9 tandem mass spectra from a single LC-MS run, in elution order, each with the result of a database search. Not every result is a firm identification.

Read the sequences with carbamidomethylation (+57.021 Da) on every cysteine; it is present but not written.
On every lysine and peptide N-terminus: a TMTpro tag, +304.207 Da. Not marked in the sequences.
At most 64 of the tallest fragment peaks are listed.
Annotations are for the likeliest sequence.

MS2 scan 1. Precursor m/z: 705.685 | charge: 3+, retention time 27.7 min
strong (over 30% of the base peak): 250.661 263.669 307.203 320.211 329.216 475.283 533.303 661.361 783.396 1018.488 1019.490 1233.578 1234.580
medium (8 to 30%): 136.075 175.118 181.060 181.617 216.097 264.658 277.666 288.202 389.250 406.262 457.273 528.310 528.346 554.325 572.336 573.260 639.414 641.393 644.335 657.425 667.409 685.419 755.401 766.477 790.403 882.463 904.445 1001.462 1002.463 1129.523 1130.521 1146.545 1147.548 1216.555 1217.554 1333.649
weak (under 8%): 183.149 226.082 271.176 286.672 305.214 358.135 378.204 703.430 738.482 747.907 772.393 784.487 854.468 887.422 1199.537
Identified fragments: 175.118 y1 | 288.202 y2 | 389.250 y3 | 533.303 y5 | 661.361 y6 | 790.403 y7 | 904.445 y8 | 1018.488 y9 | 1146.545 y10 | 1233.578 y11 | 406.262 b1 | 573.260 b2 | 783.396 b4 | 882.463 b5 | 271.176 y2-NH3 | 644.335 y6-NH3 | 772.393 y7-H2O | 887.422 y8-NH3 | 1001.462 y9-NH3 | 1129.523 y10-NH3 | 1216.555 y11-NH3 | 475.283 b2-H3PO4 | 572.336 b3-H3PO4 | 685.419 b4-H3PO4 | 784.487 b5-H3PO4 | 755.401 a4 | 854.468 a5 | 216.097 internal-SQ | 358.135 internal-NNE | 305.214 cleaved tag | 1002.463 y9-NH3 M+1 | 1019.490 y9 M+1 | 1130.521 y10-NH3 M+1 | 1147.548 y10 M+1 | 1217.554 y11-NH3 M+1
ID: TS[Phospho]PLVSQNNEQGSTLR (99%)

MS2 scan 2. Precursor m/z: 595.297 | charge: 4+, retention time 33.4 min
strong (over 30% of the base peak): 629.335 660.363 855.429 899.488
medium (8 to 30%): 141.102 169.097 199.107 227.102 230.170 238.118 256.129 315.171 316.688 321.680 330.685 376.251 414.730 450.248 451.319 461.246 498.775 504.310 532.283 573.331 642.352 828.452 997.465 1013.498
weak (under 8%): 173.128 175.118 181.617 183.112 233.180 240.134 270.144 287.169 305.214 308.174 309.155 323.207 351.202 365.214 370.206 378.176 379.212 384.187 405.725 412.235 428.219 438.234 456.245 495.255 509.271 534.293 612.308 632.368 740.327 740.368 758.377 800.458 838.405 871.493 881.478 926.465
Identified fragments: 175.118 y1 | 461.246 y4 | 532.283 y5 | 629.335 y6 | 315.171 y6^2 | 758.377 y7 | 855.429 y8 | 428.219 y8^2 | 926.465 y9 | 1013.498 y10 | 376.251 b1 | 504.310 b2 | 997.465 b7 | 612.308 y6-NH3 | 740.368 y7-H2O | 838.405 y8-NH3 | 573.331 b3-H3PO4 | 660.363 b4-H3PO4 | 740.327 b4-H2O | 828.452 b6-H3PO4 | 899.488 b7-H3PO4 | 141.102 internal-PA-CO | 169.097 internal-PA | 199.107 internal-PE-CO | 227.102 internal-PE | 238.118 internal-SPA-H2O | 240.134 internal-PAA | 256.129 internal-SPA | 384.187 internal-PASQ | 456.245 internal-PASLS | 495.255 internal-PAAPAS | 305.214 cleaved tag
ID: AQS[Phospho]SPAAPASLSAPEPASQAR (90%); AQSS[Phospho]PAAPASLSAPEPASQAR (10%)

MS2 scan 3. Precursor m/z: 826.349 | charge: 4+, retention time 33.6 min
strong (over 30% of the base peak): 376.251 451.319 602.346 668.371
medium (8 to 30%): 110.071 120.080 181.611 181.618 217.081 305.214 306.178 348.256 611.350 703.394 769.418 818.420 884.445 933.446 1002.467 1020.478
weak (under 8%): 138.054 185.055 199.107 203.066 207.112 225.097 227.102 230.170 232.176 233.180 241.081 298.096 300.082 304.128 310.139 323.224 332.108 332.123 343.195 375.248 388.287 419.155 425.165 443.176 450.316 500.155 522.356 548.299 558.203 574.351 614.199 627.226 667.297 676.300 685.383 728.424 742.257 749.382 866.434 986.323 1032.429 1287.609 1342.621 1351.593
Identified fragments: 451.319 y1 | 611.350 y2 | 306.178 y2^2 | 668.371 y3 | 769.418 y4 | 884.445 y5 | 1342.621 y9 | 376.251 b1 | 602.346 b3 | 703.394 b4 | 818.420 b5 | 933.446 b6 | 1020.478 b7 | 866.434 y5-H2O | 685.383 b4-H2O | 1002.467 b7-H2O | 1351.593 b10-H3PO4 | 1032.429 b16-H3PO4^2 | 348.256 a1 | 574.351 a3 | 185.055 internal-DS-H2O | 199.107 internal-PE-CO | 203.066 internal-DS | 217.081 internal-TD | 225.097 internal-HS | 227.102 internal-PE | 298.096 internal-CH | 332.108 internal-TDD | 443.176 internal-PETD | 500.155 internal-DCHS | 558.203 internal-PETDD | 110.071 immonium H | 120.080 immonium F | 305.214 cleaved tag
ID: APETDDSFS[Phospho]DVDCHSNQEDTGCK (90%)

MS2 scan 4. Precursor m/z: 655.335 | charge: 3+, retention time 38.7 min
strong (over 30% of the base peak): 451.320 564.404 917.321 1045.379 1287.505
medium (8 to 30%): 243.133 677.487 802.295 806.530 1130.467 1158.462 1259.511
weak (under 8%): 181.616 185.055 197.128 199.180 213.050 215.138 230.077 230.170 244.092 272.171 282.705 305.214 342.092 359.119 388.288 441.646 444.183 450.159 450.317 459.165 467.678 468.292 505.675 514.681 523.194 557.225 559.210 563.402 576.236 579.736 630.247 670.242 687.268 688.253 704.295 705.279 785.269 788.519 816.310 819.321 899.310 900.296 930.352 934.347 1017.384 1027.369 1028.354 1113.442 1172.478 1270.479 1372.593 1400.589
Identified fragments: 451.320 y1 | 564.404 y2 | 282.705 y2^2 | 677.487 y3 | 806.530 y4 | 1158.462 b6 | 1287.505 b7 | 1400.589 b8 | 788.519 y4-H2O | 1130.467 a6 | 1259.511 a7 | 1372.593 a8 | 215.138 internal-EI-CO | 243.133 internal-EI | 305.214 cleaved tag
ID: T[Phospho]LGCY[Phospho]VEILK (90%)

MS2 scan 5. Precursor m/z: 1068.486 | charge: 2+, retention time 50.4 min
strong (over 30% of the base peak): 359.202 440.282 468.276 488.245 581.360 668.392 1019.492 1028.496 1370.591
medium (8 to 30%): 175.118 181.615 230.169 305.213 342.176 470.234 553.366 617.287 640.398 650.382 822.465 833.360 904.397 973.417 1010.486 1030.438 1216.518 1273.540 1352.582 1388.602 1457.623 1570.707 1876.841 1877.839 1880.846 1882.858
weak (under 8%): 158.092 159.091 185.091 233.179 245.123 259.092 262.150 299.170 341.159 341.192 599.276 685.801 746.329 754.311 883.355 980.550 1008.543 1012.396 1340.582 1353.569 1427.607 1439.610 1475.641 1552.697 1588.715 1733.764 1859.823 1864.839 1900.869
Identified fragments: 175.118 y1 | 262.150 y2 | 359.202 y3 | 488.245 y4 | 617.287 y5 | 746.329 y6 | 833.360 y7 | 904.397 y8 | 468.276 b1 | 581.360 b2 | 668.392 b3 | 822.465 b5 | 1008.543 b6 | 158.092 y1-NH3 | 245.123 y2-NH3 | 341.192 y3-H2O | 342.176 y3-NH3 | 470.234 y4-H2O | 599.276 y5-H2O | 973.417 y9-H3PO4 | 1030.438 y10-H3PO4 | 1216.518 y11-H3PO4 | 1273.540 y12-H3PO4 | 1370.591 y13-H3PO4 | 685.801 y13-H3PO4^2 | 1457.623 y14-H3PO4 | 1570.707 y15-H3PO4 | 650.382 b3-H2O | 440.282 a1 | 553.366 a2 | 640.398 a3 | 980.550 a6 | 1019.492 parent-H3PO4^2 | 185.091 internal-SP | 259.092 internal-EE | 341.159 internal-PGW | 159.091 immonium W | 305.213 cleaved tag
ID: YLSPGWGS[Phospho]ASEEEPSR (99%)

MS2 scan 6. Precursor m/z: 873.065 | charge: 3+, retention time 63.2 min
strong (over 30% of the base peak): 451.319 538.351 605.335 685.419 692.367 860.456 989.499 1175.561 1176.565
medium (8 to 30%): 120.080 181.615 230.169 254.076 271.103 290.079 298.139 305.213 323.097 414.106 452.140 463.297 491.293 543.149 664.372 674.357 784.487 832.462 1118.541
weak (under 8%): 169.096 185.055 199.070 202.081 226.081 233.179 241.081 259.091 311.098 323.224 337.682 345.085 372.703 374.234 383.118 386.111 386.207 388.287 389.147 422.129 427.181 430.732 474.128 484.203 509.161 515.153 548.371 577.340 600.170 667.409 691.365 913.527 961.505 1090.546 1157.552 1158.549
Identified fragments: 451.319 y1 | 538.351 y2 | 685.419 y3 | 784.487 y4 | 913.527 y5 | 491.293 b1 | 605.335 b2 | 692.367 b3 | 860.456 b5 | 989.499 b6 | 1118.541 b7 | 1175.561 b8 | 667.409 y3-H2O | 674.357 b3-H2O | 1157.552 b8-H2O | 463.297 a1 | 577.340 a2 | 664.372 a3 | 832.462 a5 | 961.505 a6 | 1090.546 a7 | 169.096 internal-PA | 202.081 internal-NS | 241.081 internal-EE-H2O | 259.091 internal-EE | 290.079 internal-CE | 298.139 internal-PAE | 389.147 internal-CEV | 427.181 internal-PAEE | 484.203 internal-PAEEG | 120.080 immonium F | 305.213 cleaved tag | 1158.549 b8-H2O M+1 | 1176.565 b8 M+1
ID: WNSPAEEGSS[Phospho]DCEVFSK (70%); WNSPAEEGS[Phospho]SDCEVFSK (30%)

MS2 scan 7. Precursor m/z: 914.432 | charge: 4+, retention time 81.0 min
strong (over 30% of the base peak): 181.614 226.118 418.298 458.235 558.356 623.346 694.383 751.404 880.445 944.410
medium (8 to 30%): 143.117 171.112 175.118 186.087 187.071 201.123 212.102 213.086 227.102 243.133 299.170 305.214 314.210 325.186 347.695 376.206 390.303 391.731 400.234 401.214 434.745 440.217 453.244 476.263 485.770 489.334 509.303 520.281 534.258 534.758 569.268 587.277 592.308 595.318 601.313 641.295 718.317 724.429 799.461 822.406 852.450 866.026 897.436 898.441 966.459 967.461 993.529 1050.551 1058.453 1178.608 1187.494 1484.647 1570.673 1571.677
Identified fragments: 175.118 y1 | 401.214 y3 | 458.235 y4 | 587.277 y5 | 718.317 y6 | 944.410 y8 | 1058.453 y9 | 1187.494 y10 | 509.303 b2 | 623.346 b4 | 694.383 b5 | 751.404 b6 | 880.445 b7 | 993.529 b8 | 1050.551 b9 | 1178.608 b10 | 569.268 y5-H2O | 1570.673 y14-H2O | 852.450 a7 | 143.117 internal-LG-CO | 171.112 internal-LG | 186.087 internal-GQ | 187.071 internal-GE | 201.123 internal-LS | 212.102 internal-NP | 226.118 internal-PQ | 227.102 internal-PE | 243.133 internal-EL | 299.170 internal-LGQ | 325.186 internal-PQV | 453.244 internal-PQVQ | 595.318 internal-PQVQAA | 305.214 cleaved tag | 1571.677 y14-H2O M+1
ID: GFGGAGELGQT[Phospho]PQVQAALSVSQENPEMEGPER (40%); GFGGAGELGQTPQVQAALSVS[Phospho]QENPEMEGPER (30%); GFGGAGELGQTPQVQAALS[Phospho]VSQENPEMEGPER (30%)

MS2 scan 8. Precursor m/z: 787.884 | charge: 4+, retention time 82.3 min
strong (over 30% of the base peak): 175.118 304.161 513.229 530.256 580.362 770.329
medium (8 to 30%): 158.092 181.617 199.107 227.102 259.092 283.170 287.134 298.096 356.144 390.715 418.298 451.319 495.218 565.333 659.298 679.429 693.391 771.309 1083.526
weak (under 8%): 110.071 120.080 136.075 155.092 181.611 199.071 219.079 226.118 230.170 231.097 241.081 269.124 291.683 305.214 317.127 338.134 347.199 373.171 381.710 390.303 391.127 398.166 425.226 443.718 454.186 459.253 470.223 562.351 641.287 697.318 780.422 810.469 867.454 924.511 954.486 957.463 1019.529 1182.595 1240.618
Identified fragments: 451.319 y1 | 580.362 y2 | 679.429 y3 | 810.469 y4 | 924.511 y5 | 418.298 b1 | 565.333 b2 | 693.391 b3 | 780.422 b4 | 867.454 b5 | 954.486 b6 | 1083.526 b7 | 1182.595 b8 | 562.351 y2-H2O | 1019.529 b7-CH4SO | 390.303 a1 | 373.171 internal-SEVG | 391.127 internal-M[Oxidation]AGD | 120.080 immonium F | 136.075 immonium Y | 305.214 cleaved tag
ID: IM[Oxidation]QSSSEVGYDAM[Oxidation]AGDFVNMVEK (99%)

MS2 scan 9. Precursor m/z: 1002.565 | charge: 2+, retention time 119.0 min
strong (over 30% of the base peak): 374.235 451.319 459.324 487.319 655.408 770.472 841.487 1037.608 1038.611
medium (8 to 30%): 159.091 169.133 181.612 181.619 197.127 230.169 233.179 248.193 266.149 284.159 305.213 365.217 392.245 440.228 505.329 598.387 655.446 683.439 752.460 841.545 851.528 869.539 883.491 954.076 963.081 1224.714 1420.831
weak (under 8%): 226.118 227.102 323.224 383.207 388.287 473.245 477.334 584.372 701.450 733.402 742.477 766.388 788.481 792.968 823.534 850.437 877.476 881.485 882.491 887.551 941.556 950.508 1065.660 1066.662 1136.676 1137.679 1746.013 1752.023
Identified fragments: 451.319 y1 | 598.387 y2 | 655.408 y3 | 841.487 y4 | 1037.608 y6 | 1136.676 y7 | 392.245 b1 | 505.329 b2 | 701.450 b4 | 487.319 b2-H2O | 584.372 b3-H2O | 683.439 b4-H2O | 770.472 b5-H3PO4 | 850.437 b5-H2O | 869.539 b6-H3PO4 | 1065.660 b8-H3PO4 | 477.334 a2 | 169.133 internal-PV-CO | 197.127 internal-PV | 383.207 internal-PVW | 440.228 internal-PVWG | 159.091 immonium W | 305.213 cleaved tag | 1137.679 y7 M+1
ID: SLPVS[Phospho]VPVWGFK (80%); S[Phospho]LPVSVPVWGFK (15%)

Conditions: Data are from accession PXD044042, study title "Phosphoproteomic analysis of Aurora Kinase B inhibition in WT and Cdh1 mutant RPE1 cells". The biological source of the sample is Homo sapiens. The study asks how inhibition of Aurora kinase B with barasertib changes protein phosphorylation in wild-type and Cdh1 mutant RPE1 cells. Conditions were multiplexed with TMT16 labelling, and phosphopeptides were enriched and analysed; both runs hold the pooled labelled mix. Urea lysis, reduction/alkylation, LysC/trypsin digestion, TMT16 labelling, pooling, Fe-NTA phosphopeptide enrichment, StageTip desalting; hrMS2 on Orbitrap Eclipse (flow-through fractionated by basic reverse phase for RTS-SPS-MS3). Recorded for this sample: strain: RPE1; material: cells; tmt mix: wild type and Cdh1 mutant, barasertib and untreated. The sample was digested using trypsin. The instrument was Orbitrap Eclipse, and the fragmentation method was HCD.